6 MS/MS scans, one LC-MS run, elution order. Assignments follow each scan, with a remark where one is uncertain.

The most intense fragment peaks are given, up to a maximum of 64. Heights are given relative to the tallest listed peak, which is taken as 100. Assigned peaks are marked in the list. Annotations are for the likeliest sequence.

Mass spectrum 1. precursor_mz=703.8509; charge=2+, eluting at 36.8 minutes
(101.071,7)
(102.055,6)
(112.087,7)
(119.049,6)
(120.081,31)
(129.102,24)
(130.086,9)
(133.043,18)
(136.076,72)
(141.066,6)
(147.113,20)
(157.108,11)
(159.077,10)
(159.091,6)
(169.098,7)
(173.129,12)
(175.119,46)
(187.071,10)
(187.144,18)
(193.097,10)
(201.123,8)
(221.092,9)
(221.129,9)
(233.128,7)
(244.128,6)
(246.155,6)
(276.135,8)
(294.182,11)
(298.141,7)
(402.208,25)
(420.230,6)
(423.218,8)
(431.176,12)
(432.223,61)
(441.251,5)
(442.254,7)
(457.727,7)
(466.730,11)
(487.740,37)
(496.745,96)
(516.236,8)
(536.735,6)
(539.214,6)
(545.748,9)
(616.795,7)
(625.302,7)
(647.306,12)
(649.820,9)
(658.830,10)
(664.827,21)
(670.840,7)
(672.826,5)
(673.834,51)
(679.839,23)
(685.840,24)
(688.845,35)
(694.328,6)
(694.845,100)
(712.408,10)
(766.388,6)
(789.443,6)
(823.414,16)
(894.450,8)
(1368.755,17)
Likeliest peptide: unassigned

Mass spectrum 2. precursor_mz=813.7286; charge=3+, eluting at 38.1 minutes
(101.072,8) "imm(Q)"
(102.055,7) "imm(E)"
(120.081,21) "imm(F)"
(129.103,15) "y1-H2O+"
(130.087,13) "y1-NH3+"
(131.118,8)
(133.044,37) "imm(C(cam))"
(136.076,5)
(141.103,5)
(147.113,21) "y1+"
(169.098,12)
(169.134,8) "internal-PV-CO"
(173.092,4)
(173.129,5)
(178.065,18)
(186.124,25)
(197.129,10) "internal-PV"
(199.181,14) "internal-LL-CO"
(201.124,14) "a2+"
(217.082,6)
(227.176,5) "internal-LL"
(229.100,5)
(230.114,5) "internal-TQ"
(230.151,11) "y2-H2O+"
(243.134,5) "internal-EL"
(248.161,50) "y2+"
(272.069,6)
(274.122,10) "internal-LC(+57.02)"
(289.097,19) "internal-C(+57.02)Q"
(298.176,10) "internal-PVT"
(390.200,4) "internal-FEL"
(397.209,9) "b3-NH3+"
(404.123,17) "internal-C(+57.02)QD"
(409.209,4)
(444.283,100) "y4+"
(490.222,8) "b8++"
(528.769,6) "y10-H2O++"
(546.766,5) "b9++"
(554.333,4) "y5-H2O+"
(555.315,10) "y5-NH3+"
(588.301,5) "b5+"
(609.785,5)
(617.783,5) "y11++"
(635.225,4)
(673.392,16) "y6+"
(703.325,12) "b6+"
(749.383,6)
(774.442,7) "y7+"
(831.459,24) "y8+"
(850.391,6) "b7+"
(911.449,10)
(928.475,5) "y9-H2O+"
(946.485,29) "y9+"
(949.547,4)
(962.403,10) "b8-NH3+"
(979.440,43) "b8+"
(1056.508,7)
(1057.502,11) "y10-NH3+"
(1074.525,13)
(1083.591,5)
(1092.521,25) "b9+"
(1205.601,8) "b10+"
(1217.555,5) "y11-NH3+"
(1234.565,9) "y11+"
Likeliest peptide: DLK(+57.02)SSDFELLC(+57.02)QDGTTQPVTK (65%) / (+57.02)-DLKSSDFELLC(+57.02)QDGTTQPVTK (5%) / something unlisted (30%)
Same sequence; the site is what is uncertain.

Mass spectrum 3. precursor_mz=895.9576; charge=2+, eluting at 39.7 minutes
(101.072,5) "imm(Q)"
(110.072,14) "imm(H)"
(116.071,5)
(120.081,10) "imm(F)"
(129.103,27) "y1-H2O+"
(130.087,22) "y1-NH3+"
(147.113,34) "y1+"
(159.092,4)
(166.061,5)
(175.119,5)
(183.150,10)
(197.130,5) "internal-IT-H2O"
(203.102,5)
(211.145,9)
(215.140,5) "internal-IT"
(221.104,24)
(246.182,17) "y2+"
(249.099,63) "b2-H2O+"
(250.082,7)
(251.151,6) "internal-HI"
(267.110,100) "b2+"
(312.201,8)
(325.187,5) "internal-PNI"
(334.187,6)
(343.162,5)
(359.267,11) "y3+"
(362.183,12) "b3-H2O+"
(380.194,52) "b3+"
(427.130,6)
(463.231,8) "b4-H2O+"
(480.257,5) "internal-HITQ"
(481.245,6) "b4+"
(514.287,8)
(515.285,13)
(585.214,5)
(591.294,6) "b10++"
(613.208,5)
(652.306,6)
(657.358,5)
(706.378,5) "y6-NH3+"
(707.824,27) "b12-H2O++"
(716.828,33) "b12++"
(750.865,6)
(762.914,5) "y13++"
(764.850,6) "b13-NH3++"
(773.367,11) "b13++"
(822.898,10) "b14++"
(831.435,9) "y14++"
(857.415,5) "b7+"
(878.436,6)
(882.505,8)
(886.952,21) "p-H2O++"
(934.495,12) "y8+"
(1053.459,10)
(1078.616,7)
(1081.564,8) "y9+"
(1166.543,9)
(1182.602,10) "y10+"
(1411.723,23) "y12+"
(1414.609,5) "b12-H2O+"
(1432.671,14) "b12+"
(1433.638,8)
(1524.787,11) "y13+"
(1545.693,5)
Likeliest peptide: EHITQTFPNINDLVK plus a sodium ion in place of a proton (+21.982 Da), site not determined (90%)

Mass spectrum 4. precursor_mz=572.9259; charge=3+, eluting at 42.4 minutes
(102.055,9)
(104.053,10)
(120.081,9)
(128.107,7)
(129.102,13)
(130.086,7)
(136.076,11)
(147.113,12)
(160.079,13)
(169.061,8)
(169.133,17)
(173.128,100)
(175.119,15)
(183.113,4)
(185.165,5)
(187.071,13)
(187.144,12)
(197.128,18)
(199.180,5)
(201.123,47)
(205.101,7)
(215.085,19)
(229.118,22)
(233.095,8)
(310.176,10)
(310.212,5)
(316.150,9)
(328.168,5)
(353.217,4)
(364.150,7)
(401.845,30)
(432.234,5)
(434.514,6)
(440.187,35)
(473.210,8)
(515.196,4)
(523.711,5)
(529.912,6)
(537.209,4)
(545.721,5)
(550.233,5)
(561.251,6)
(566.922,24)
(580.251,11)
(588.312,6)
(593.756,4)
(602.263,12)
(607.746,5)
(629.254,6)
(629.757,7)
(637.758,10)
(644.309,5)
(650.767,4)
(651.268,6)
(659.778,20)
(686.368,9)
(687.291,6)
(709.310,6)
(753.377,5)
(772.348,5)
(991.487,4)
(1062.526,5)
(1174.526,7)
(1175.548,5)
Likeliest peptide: no peptide assigned

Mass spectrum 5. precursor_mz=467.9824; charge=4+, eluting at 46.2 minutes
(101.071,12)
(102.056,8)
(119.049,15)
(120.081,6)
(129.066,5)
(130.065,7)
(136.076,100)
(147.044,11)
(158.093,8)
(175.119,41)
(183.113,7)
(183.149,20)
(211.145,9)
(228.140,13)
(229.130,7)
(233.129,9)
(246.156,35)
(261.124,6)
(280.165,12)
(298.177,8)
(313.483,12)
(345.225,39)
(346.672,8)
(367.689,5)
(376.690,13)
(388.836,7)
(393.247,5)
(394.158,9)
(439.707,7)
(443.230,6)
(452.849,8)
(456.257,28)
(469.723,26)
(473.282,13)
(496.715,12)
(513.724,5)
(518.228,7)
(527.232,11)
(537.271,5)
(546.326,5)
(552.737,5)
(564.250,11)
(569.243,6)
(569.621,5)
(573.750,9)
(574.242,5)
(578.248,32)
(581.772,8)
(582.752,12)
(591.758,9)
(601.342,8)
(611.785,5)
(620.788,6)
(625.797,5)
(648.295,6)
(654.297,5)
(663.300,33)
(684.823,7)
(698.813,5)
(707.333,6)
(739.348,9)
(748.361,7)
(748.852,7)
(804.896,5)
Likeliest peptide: not identified

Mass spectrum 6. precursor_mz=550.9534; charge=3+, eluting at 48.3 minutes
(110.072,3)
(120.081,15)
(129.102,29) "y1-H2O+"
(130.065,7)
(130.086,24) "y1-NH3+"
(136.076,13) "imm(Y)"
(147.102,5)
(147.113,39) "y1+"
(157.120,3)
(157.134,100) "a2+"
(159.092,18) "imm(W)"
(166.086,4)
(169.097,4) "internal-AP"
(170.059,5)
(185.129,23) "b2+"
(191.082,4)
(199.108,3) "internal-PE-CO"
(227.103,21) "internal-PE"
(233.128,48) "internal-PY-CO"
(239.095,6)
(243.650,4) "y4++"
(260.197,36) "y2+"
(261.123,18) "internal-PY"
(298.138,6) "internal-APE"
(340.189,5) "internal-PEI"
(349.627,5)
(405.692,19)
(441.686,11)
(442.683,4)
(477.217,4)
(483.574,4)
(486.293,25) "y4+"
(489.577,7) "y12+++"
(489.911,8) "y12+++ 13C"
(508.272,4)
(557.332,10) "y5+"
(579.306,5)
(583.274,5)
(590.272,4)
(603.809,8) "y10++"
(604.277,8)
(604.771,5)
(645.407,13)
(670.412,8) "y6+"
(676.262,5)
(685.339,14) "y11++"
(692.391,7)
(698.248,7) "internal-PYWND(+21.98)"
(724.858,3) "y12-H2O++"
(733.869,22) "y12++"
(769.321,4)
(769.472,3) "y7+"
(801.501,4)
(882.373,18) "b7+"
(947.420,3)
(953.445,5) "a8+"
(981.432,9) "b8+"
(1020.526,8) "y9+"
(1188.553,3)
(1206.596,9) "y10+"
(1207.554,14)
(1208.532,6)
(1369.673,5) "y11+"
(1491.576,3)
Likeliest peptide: ALPYWNDVIAPEIK with a sodium ion in place of a proton (+21.982 Da); the site is not settled (90%)

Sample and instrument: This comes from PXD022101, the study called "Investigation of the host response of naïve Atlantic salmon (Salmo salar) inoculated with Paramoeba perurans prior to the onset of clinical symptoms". The specimen is from Salmo salar. Recorded for this sample: material: blood serum. The enzyme used for digestion was trypsin. The fragmentation method was HCD, and the measurements were made on Q Exactive.